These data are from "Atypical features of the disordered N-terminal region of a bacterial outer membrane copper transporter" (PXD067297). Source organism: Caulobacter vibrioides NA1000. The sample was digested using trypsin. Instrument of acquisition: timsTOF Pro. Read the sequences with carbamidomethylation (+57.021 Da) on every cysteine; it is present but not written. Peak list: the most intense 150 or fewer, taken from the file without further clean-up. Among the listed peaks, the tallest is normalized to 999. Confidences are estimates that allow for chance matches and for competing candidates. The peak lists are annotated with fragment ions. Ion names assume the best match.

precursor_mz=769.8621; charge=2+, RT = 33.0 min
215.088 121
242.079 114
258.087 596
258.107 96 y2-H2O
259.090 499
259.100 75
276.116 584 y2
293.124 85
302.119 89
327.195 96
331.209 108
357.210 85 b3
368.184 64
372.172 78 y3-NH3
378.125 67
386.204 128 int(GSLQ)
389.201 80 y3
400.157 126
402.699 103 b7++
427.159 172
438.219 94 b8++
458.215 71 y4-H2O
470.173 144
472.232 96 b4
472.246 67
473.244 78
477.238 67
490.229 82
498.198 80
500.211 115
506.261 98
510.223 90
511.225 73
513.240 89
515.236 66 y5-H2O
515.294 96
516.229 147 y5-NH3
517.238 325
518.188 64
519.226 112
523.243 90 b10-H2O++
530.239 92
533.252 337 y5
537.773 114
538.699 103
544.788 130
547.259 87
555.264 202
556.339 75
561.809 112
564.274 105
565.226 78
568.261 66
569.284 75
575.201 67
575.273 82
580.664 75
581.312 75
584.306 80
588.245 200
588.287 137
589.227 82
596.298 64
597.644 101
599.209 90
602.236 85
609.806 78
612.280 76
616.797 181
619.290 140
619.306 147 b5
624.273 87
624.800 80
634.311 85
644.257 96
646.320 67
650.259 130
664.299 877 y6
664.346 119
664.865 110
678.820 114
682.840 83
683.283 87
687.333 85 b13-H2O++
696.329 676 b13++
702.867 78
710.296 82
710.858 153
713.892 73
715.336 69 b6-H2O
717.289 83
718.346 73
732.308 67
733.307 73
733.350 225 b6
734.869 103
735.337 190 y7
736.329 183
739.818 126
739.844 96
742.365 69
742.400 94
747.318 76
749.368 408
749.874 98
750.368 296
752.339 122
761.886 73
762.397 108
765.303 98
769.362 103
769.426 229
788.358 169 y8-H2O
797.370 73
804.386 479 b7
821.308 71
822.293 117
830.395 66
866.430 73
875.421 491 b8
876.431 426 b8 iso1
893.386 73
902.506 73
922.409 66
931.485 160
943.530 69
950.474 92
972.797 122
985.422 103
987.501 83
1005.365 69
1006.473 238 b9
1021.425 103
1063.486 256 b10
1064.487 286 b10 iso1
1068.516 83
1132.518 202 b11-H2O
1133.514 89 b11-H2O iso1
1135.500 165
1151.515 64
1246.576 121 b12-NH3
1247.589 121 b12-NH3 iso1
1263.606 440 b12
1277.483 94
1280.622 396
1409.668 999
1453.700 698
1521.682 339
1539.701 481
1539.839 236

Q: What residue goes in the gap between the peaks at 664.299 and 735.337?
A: Spacing 71.038 -> alanine (A), residue mass 71.037.

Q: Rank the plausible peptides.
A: LKDDFNAAMGSLQE 0.99